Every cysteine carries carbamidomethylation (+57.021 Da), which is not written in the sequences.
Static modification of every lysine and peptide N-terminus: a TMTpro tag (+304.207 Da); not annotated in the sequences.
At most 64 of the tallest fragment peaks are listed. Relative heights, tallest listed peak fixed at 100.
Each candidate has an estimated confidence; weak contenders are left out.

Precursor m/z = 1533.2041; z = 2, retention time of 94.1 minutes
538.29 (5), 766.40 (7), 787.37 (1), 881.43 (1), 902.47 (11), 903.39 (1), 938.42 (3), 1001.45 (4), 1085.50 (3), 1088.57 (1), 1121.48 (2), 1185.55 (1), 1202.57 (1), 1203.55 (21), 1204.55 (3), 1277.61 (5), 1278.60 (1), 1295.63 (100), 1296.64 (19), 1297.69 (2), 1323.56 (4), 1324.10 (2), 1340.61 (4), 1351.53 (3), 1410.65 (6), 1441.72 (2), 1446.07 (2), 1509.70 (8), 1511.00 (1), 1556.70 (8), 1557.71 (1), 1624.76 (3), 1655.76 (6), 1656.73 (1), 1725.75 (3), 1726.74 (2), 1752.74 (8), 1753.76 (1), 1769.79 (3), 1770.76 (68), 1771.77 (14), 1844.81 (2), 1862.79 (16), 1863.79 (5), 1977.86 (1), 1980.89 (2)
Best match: DFGYDVSDHTDVDPLFGDLDTFDR
Certainty: 99%
Competing matches: none in contention
PTMs: only the fixed ones
Mass error: +1.2 ppm
Cleavages seen: 15 of 23
Protein: Alpha-glucosidase/glycosyl hydrolase (KY5_0699, A0A291Q2K4)
Location: 64-87
Taxon: Streptomyces formicae
Stretches of unproven order: D1-Y4, P14-L15, L19-D20, T21-R24
Matched peaks: 538.29 -> y4 | 766.40 -> y6 +LD | 881.43 -> y7 +D | 938.42 -> y8 +G | 1085.50 -> y9 +F | 1295.63 -> y11 +PL | 1410.65 -> y12 +D | 1509.70 -> y13 +V | 1624.76 -> y14 +D | 1725.75 -> y15 +T | 1862.79 -> y16 +H | 787.37 -> b4 | 902.47 -> b5 +D | 1001.45 -> b6 +V | 1088.57 -> b7 +S | 1203.55 -> b8 +D | 1340.61 -> b9 +H | 1441.72 -> b10 +T | 1556.70 -> b11 +D | 1655.76 -> b12 +V | 1770.76 -> b13 +D | 1980.89 -> b15 +PL | 1277.61 -> y11-H2O | 1844.81 -> y16-H2O | 1185.55 -> b8-H2O | 1752.74 -> b13-H2O | 903.39 -> b5 iso1 | 1204.55 -> b8 iso1 | 1296.64 -> y11 iso1 | 1557.71 -> b11 iso1 | 1656.73 -> b12 iso1 | 1726.74 -> y15 iso1 | 1771.77 -> b13 iso1 | 1863.79 -> y16 iso1

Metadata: Taxon: Streptomyces formicae. Conditions of this sample: material: whole-cell biomass; medium: SFM agar; time: 5 days growth. Protease used: trypsin. Spectra were acquired by CID fragmentation; the instrument was Orbitrap Eclipse. Expect fragment mass errors of up to 0.5 m/z.